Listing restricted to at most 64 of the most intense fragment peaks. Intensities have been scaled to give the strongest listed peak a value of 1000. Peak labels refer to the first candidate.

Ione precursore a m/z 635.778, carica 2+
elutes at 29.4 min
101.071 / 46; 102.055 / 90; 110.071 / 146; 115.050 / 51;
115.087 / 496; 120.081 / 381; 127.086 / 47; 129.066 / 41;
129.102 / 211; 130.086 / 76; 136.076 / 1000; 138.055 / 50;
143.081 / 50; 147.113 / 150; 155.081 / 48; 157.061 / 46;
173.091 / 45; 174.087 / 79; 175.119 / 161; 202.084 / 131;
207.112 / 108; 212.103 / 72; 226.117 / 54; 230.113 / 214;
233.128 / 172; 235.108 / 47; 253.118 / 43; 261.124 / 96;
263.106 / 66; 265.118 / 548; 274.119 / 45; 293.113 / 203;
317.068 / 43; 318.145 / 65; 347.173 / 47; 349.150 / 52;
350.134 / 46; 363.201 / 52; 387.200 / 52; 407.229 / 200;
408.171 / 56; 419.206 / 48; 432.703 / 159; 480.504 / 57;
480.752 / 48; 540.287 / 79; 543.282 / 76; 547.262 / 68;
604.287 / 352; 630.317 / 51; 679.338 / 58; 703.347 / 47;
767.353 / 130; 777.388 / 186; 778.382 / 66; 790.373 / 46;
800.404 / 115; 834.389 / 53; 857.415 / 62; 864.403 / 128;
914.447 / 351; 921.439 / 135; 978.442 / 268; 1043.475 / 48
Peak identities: 136.076 -> Y immonium | 265.118 -> a2 | 604.287 -> y5 | 914.447 -> y9-CH4SO | 978.442 -> y9 | 293.113 -> b2 | 432.703 -> y7²⁺ | 767.353 -> y6 | 864.403 -> y7 | 800.404 -> y7-CH4SO | 102.055 -> E immonium | 540.287 -> y5-CH4SO | 212.103 -> int. GGP | 547.262 -> y4 | 263.106 -> y2 | 318.145 -> int. GPY | 349.150 -> int. YGQ | 419.206 -> y3 | 703.347 -> y6-CH4SO | 101.071 -> Q immonium | 350.134 -> b3
Peptide matches:
1. YEGGPYGQRPM(ox), probable
2. YEGGPYGQRP(ox)M, outside chance
Modifications: oxidation on M11; Elemental formula: C55H79N15O18S; Theoretical neutral mass: 1269.5448 Da; Backbone bonds with an ion: 8 of 10; Measured neutral mass: 1269.541 Da

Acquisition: The sample derives from Drosophila melanogaster. The sample was digested using trypsin. Note that the data were acquired on Q Exactive with HCD fragmentation.